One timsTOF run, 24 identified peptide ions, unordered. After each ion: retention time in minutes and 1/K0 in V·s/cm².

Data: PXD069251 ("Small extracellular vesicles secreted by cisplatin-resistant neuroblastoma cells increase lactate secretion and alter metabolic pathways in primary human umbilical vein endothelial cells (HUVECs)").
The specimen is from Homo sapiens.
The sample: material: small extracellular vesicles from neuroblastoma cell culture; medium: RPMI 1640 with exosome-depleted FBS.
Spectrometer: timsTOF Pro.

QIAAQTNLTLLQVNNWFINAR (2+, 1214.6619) RT 55.6 min; 1/K0 = 1.274
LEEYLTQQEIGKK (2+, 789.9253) RT 21.4 min; 1/K0 = 1.048
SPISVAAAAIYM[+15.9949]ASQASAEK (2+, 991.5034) RT 47.5 min; 1/K0 = 1.260
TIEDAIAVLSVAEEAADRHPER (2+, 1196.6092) RT 44.9 min; 1/K0 = 1.386
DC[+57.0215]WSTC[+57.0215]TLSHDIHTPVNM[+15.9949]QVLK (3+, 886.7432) RT 33.0 min; 1/K0 = 1.030
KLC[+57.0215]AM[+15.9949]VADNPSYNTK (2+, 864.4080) RT 14.7 min; 1/K0 = 1.089
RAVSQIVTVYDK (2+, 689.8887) RT 20.4 min; 1/K0 = 0.974
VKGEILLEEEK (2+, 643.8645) RT 19.6 min; 1/K0 = 0.944
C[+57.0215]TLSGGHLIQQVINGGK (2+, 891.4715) RT 33.3 min; 1/K0 = 1.173
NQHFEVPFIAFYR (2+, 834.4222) RT 45.1 min; 1/K0 = 1.065
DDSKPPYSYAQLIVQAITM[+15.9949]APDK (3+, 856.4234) RT 58.1 min; 1/K0 = 0.948
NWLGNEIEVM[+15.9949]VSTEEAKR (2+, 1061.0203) RT 36.7 min; 1/K0 = 1.294
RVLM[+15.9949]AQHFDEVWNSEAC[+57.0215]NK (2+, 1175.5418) RT 24.9 min; 1/K0 = 1.215
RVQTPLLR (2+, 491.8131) RT 15.5 min; 1/K0 = 0.834
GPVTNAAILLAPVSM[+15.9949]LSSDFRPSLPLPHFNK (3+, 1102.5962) RT 56.9 min; 1/K0 = 1.180
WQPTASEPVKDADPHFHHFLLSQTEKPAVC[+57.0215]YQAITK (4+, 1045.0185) RT 32.4 min; 1/K0 = 1.080
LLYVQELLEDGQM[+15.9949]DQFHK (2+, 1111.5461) RT 45.0 min; 1/K0 = 1.270
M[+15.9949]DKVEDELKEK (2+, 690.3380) RT 10.7 min; 1/K0 = 0.972
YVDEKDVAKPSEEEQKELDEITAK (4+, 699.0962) RT 26.5 min; 1/K0 = 0.953
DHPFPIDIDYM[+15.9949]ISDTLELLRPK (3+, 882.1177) RT 56.5 min; 1/K0 = 1.076
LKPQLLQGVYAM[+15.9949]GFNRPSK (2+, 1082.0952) RT 29.7 min; 1/K0 = 1.286
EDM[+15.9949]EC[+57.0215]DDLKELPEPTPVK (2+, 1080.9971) RT 28.1 min; 1/K0 = 1.185
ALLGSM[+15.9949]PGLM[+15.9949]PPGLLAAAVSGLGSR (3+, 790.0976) RT 55.6 min; 1/K0 = 1.056
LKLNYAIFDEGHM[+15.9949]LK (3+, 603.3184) RT 32.4 min; 1/K0 = 0.901